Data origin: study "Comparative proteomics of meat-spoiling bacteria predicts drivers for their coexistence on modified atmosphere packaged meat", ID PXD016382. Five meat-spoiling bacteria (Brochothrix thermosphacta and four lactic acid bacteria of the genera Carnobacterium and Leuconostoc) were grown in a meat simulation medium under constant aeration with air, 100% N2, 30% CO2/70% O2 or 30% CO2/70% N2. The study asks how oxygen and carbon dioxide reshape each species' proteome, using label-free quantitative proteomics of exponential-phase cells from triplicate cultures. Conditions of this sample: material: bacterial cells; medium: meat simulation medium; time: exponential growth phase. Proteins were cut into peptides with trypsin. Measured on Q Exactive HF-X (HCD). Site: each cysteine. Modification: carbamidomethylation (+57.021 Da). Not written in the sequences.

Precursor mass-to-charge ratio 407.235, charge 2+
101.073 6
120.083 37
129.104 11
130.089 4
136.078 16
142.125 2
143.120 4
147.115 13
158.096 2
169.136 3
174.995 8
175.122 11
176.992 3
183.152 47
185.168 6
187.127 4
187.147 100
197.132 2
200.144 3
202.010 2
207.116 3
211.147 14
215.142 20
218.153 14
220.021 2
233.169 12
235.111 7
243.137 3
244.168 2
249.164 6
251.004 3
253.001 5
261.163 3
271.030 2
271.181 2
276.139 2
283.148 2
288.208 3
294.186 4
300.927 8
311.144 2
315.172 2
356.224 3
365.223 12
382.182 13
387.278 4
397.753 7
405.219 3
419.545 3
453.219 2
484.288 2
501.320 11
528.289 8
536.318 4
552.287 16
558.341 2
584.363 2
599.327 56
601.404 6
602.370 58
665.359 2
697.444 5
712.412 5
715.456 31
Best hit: TLAYFAK
How sure: high
Modifications: none
Molecular formula: C40H60N8O10
Matched intensity: 50%
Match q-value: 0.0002
Fragment matches: 187.147 = a2+ | 599.327 = y5+ | 120.083 = imm. F | 215.142 = b2+ | 136.078 = imm. Y | 218.153 = y2+ | 382.182 = internal AYF | 147.115 = y1+ | 365.223 = y3+ | 129.104 = y1-H2O+ | 528.289 = y4+ | 235.111 = internal AY | 712.412 = y6+ | 130.089 = y1-NH3+ | 207.116 = internal AY-CO | 200.144 = y2-H2O+ | 197.132 = b2-H2O+ | 453.219 = internal AYFA | 311.144 = internal YF | 283.148 = internal YF-CO